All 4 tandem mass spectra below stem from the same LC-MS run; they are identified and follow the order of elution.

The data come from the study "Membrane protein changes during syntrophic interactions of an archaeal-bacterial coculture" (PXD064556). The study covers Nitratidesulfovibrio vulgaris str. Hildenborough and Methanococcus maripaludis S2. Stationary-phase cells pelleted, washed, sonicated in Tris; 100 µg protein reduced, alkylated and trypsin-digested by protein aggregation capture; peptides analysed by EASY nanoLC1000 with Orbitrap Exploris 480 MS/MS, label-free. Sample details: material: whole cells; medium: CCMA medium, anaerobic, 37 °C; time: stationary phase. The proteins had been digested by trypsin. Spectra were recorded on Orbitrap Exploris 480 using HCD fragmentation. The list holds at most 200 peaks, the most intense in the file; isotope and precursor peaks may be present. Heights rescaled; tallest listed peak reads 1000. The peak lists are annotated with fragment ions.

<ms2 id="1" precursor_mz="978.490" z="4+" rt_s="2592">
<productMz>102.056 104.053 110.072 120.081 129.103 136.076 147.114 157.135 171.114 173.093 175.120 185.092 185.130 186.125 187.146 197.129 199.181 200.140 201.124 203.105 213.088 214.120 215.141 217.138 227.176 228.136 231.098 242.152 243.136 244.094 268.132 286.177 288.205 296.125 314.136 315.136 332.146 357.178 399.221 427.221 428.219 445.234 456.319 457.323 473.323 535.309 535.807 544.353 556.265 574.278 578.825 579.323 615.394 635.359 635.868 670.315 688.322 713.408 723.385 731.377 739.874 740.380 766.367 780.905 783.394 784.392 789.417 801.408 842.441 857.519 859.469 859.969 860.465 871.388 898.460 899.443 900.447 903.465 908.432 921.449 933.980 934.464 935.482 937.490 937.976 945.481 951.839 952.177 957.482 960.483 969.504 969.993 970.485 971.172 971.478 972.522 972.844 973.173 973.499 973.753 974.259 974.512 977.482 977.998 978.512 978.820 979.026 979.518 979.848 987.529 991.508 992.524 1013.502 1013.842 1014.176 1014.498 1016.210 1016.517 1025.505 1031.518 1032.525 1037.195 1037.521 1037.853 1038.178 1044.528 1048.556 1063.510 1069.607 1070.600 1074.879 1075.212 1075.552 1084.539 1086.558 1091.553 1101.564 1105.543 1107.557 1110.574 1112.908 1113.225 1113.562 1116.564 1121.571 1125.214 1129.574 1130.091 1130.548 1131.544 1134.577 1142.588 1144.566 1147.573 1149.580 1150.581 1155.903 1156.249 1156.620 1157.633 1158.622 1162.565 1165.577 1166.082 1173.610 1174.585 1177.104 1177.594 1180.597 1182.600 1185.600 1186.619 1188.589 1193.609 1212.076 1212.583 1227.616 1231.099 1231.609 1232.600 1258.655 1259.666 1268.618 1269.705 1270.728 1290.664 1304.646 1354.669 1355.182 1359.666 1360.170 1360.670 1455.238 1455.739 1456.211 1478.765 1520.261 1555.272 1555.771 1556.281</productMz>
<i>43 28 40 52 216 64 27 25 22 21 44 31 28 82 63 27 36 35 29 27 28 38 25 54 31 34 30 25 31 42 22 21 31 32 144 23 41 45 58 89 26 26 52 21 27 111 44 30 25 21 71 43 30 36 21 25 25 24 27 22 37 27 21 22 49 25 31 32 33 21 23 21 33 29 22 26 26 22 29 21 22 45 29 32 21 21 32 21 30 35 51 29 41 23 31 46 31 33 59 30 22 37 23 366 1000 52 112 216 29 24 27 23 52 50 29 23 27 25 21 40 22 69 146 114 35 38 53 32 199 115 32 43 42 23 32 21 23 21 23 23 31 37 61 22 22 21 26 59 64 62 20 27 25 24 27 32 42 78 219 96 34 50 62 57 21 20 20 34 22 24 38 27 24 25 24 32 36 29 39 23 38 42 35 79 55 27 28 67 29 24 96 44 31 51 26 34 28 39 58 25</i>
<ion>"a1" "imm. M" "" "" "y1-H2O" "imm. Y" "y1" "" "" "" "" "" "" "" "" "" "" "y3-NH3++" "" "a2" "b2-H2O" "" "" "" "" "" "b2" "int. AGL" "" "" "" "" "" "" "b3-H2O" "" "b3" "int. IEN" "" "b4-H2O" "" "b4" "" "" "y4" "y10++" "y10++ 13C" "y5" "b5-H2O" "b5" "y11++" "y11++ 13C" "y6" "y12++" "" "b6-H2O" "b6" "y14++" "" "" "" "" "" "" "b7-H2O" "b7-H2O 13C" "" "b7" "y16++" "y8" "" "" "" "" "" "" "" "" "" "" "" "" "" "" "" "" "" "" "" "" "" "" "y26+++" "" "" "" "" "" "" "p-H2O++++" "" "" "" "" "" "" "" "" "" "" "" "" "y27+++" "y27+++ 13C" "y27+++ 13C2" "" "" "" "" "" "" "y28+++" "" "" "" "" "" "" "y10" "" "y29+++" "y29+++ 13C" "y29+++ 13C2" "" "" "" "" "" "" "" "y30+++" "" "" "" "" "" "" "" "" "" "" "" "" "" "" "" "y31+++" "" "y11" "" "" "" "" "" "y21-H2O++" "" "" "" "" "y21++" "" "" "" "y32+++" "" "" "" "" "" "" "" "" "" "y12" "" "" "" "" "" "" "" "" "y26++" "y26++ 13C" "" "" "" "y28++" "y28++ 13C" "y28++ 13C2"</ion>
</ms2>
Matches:
- ETTIENIAESDETLM[Oxidation]EKYLEEGVLSPDELAAGLRK isolated at M+1 (prob. 90%)

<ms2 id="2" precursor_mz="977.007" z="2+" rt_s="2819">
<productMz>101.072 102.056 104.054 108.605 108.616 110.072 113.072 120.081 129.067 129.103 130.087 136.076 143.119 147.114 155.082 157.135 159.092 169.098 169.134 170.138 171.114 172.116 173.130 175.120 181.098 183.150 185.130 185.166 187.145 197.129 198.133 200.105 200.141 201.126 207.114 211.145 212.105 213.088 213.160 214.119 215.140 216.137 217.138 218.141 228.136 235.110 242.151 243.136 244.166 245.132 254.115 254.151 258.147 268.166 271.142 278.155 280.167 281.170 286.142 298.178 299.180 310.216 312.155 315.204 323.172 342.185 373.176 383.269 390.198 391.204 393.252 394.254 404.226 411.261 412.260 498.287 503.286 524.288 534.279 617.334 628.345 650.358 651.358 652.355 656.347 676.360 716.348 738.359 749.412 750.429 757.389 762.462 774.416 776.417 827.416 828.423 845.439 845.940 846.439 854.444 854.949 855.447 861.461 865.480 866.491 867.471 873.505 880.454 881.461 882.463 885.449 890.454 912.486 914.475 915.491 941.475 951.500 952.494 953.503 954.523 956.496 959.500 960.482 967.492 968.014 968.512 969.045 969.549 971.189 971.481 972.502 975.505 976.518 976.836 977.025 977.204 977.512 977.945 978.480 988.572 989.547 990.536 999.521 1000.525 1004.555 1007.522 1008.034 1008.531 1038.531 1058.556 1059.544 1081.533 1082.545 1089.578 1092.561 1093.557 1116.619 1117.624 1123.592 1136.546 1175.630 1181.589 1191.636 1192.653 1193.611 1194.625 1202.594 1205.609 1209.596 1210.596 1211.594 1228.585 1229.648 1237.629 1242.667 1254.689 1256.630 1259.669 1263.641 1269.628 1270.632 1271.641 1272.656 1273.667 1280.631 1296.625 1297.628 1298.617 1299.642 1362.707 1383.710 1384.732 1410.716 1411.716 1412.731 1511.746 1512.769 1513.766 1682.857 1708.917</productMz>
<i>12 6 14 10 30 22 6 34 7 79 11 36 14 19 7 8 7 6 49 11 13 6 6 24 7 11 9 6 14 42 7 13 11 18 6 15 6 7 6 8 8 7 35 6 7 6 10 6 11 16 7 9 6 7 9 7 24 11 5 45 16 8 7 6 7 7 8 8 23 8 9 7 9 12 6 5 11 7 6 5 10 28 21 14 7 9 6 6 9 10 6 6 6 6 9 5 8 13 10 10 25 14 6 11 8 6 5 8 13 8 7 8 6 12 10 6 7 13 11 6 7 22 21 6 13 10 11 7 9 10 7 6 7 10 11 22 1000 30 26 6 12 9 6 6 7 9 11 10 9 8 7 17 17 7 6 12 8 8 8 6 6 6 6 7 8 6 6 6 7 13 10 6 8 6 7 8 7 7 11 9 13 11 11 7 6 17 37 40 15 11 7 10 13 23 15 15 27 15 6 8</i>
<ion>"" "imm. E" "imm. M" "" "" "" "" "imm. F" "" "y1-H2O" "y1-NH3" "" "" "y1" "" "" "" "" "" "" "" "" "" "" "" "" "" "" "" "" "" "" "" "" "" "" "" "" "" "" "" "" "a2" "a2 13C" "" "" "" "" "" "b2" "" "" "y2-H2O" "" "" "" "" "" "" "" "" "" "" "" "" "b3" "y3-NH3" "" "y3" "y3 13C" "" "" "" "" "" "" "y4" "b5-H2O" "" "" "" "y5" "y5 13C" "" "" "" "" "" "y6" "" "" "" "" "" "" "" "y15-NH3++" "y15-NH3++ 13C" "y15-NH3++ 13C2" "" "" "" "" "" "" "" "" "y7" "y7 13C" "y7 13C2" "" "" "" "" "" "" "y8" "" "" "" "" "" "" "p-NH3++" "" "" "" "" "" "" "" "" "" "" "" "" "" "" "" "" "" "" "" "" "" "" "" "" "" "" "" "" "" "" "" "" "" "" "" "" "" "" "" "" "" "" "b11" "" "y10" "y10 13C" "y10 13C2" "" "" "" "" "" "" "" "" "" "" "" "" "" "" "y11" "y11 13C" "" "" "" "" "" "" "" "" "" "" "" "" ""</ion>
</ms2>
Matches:
- MIPVTISEEAMVFINEK isolated at M+2 (prob. 98%)

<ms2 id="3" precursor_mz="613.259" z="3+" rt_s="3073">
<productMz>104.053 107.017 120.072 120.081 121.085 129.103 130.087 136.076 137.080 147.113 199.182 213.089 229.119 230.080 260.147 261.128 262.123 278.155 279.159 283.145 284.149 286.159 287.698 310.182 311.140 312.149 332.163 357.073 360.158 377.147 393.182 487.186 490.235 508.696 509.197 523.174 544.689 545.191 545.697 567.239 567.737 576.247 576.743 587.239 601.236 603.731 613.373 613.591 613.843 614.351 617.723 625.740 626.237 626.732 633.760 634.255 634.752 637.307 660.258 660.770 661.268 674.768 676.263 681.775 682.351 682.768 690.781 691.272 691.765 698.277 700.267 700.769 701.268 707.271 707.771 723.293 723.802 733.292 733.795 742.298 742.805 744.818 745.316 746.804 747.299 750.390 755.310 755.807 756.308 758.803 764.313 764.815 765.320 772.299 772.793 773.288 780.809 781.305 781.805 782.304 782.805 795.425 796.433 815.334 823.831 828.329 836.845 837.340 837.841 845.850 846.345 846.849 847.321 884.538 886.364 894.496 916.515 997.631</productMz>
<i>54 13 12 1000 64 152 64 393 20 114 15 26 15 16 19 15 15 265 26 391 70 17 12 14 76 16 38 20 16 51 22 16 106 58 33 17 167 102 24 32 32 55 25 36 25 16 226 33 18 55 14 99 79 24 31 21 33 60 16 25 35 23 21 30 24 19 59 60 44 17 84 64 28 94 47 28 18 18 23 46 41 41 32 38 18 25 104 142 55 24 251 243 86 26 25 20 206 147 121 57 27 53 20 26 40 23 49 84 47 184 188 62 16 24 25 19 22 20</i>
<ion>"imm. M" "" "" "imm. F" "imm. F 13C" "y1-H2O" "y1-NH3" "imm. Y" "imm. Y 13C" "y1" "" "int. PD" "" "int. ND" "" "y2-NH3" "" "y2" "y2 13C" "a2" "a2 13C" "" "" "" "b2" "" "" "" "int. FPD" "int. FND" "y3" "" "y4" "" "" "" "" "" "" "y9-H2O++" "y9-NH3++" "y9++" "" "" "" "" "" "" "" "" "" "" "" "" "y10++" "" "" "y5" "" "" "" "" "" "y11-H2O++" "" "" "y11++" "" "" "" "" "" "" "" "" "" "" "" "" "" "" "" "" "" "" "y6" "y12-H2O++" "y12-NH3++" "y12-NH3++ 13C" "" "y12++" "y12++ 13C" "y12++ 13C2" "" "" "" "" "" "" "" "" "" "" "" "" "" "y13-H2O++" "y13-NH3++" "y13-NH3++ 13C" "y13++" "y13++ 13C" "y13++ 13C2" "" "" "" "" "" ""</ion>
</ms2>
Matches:
- FYFNDFTDLFPDMK and a potassium ion in place of a proton (+37.956 Da), position not fixed by the fragments (prob. 90%)

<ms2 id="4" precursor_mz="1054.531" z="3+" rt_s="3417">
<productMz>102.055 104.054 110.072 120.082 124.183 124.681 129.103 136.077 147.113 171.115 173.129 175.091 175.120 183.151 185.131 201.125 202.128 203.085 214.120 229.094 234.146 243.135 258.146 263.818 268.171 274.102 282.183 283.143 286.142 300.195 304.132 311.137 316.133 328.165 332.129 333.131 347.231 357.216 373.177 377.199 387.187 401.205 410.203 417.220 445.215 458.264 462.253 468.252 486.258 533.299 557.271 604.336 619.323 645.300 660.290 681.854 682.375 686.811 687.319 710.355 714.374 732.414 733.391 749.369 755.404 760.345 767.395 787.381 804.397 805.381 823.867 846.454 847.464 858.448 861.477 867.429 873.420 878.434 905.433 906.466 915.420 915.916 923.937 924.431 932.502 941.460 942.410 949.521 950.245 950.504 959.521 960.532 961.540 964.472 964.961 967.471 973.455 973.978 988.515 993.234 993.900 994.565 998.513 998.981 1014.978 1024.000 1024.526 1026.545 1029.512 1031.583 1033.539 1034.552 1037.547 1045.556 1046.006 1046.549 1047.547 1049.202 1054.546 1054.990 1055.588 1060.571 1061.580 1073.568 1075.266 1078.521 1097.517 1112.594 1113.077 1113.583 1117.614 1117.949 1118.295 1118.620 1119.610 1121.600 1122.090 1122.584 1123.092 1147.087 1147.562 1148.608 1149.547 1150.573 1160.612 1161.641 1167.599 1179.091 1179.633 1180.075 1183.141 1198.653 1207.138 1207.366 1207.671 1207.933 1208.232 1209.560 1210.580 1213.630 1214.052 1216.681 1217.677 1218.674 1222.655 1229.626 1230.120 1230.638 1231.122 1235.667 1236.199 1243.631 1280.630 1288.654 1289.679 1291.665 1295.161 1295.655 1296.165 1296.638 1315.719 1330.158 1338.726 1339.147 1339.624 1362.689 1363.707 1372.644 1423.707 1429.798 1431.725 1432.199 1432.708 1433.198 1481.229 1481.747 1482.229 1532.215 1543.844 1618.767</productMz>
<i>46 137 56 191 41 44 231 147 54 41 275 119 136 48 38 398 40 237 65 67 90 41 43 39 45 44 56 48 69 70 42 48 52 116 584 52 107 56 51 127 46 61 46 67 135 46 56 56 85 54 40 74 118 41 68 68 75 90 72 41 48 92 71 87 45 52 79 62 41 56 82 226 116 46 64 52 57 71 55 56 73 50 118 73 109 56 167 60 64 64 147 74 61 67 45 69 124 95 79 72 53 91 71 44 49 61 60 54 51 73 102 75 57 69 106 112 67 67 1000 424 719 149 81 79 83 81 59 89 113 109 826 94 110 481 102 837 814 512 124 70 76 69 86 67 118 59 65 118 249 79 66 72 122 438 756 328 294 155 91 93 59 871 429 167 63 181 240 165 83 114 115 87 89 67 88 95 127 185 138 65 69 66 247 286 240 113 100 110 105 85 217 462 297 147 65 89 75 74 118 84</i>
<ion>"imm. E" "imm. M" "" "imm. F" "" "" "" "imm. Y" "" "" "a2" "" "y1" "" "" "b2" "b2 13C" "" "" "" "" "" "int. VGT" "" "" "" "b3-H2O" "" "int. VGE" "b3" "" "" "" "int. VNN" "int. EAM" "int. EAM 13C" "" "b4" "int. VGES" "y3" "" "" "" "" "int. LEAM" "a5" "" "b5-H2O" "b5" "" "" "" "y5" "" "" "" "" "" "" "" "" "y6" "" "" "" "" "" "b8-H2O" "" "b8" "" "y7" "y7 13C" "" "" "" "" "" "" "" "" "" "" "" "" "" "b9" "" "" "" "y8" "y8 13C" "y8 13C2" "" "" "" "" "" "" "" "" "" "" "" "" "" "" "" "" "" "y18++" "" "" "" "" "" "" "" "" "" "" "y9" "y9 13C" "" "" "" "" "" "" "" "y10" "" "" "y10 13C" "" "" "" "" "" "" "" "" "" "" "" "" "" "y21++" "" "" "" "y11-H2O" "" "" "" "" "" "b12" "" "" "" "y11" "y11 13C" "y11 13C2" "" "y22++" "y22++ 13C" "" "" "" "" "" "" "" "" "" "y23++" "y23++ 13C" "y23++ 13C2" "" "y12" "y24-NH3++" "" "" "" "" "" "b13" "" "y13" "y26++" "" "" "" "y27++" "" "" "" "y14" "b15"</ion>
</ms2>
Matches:
- SLVGESMTDPGIYFVNNVVGTINLLEAMR with a sodium ion in place of a proton (+21.982 Da) (unlocalised) (prob. 90%)